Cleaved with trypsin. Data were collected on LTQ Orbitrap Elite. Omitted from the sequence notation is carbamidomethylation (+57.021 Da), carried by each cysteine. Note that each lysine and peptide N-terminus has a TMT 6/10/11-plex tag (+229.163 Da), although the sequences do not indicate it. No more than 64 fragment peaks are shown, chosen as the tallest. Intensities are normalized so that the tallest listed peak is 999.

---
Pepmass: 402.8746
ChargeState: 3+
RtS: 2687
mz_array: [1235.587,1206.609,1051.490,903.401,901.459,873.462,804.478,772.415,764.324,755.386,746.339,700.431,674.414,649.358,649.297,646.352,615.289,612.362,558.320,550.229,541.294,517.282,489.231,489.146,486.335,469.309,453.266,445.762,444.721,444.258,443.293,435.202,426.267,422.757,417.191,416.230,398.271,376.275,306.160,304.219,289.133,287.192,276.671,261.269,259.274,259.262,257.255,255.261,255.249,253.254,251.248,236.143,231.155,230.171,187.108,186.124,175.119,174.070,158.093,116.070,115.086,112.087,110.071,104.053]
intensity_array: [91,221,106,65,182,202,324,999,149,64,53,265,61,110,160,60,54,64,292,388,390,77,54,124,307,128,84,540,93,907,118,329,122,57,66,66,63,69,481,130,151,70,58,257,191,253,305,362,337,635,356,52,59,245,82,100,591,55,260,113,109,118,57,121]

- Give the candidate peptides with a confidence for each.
    GRDVDEMR - secure

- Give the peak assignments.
  104.053 M immonium, 112.087 R-NH3 immonium, 158.093 y1-NH3+, 175.119 y1+, 230.171 tag ion, 287.192 b1+, 289.133 y2-NH3+, 306.160 y2+, 417.191 y3-H2O+, 426.267 b2-NH3+, 435.202 y3+, 443.293 b2+, 541.294 b3-NH3+, 550.229 y4+, 558.320 b3+, 649.297 y5+, 755.386 b5-NH3+, 764.324 y6+, 772.415 b5+, 873.462 a6+, 901.459 b6+, 903.401 y7-NH3+, 1206.609 precursor+